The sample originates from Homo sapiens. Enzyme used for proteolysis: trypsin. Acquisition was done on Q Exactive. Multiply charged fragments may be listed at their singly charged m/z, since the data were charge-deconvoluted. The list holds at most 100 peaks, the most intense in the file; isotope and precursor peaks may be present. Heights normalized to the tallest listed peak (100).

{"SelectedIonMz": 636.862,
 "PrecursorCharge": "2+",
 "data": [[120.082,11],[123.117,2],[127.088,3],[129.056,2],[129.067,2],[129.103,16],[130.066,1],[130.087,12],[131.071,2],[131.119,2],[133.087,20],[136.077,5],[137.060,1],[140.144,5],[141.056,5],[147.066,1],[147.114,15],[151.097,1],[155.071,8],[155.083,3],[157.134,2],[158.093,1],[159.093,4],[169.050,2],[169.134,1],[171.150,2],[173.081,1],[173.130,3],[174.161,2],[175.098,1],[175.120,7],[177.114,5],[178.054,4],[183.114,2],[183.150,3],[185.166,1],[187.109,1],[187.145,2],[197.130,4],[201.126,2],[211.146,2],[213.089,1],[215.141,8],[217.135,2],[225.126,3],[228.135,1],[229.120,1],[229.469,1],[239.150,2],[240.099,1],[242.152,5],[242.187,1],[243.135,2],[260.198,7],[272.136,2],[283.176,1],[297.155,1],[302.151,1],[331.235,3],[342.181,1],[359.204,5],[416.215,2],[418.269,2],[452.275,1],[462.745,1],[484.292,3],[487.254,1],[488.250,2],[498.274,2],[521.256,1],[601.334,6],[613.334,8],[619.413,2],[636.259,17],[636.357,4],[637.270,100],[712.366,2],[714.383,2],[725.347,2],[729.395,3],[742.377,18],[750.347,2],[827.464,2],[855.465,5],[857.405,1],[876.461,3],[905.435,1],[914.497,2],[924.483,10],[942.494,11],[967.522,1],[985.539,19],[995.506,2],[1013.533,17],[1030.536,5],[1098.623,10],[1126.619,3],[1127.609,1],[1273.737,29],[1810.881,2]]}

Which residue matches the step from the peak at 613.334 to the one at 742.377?
Measured gap 129.043 versus residue mass 129.043: a match to glutamate (E).

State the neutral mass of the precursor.
M = (m/z − 1.00728) × 2 = 1271.709 Da.

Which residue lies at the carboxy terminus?
Lysine (K).

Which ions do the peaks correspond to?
{"147.114": "y1", "260.198": "y2", "331.235": "y3", "418.269": "y4", "272.136": "b2", "484.292": "b4", "613.334": "b5", "742.377": "b6", "855.465": "b7", "942.494": "b8", "1013.533": "b9", "1126.619": "b10", "129.103": "y1-H2O", "130.087": "y1-NH3", "242.187": "y2-H2O", "725.347": "b6-NH3", "924.483": "b8-H2O", "462.745": "b8-H2O++", "714.383": "a6", "827.464": "a7", "914.497": "a8", "985.539": "a9", "1098.623": "a10"}

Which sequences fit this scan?
1) RDIVEELSALK (prob. 99%)

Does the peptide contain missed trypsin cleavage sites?
1 skipped, after R1.

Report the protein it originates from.
Proliferation marker protein Ki-67 (MKI67, P46013), residues 2128 to 2138.